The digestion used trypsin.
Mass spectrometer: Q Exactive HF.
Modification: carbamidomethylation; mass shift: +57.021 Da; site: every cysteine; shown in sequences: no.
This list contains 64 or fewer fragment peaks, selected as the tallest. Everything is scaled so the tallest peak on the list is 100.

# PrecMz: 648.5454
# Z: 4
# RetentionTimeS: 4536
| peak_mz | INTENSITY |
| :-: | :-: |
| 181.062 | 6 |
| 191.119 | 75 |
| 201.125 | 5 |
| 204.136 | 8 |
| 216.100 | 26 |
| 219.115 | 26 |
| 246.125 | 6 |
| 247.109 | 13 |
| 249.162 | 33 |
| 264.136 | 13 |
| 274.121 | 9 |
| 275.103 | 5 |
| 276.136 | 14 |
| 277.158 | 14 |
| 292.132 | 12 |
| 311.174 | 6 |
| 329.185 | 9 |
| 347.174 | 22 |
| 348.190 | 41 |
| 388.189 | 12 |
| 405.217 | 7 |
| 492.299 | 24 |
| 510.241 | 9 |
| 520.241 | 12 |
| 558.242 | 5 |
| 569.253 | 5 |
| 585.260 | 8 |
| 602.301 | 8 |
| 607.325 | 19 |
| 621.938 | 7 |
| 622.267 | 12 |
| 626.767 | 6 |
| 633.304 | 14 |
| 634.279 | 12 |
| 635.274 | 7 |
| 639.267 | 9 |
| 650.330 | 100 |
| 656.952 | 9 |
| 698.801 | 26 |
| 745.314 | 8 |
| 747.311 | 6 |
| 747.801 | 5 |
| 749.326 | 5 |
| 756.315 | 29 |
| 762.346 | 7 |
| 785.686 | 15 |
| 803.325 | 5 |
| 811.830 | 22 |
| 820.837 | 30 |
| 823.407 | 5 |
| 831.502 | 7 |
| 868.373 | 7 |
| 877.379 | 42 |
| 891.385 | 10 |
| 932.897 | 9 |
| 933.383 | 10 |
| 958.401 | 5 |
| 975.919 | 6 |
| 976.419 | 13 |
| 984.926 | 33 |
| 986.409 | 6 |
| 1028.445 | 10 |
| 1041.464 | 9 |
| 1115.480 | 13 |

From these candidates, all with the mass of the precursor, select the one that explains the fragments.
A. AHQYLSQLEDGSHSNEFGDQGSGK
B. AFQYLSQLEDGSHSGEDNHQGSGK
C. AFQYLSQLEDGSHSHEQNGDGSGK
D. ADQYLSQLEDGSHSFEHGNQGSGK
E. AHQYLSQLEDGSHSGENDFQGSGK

AFQYLSQLEDGSHSHEQNGDGSGK, labeled C.

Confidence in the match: firm, 99%
Peaks accounted for:
191.119 a(2)
201.125 LS internal
204.136 y(2)
216.100 SQ internal
219.115 b(2)
249.162 YL-CO internal
264.136 QY-CO internal
276.136 FQ internal
277.158 YL internal
292.132 QY internal
311.174 LSQ-H2O internal
329.185 LSQ internal
347.174 b(3)
348.190 y(4)
405.217 QYL internal
510.241 b(4)
520.241 y(6)
558.242 y(11)^2+
585.260 y(17)^3+
634.279 y(7)
656.952 y(19)^3+
698.801 y(14)^2+
745.314 y(8)-NH3
747.311 y(15)-H2O^2+
747.801 y(15)-NH3^2+
756.315 y(15)^2+
762.346 y(8)
811.830 y(16)-H2O^2+
820.837 y(16)^2+
868.373 y(17)-H2O^2+
877.379 y(17)^2+
891.385 y(9)
932.897 y(18)-NH3^2+
975.919 y(19)-H2O^2+
976.419 y(19)-NH3^2+
984.926 y(19)^2+
1028.445 y(10)
1041.464 y(20)^2+
1115.480 y(11)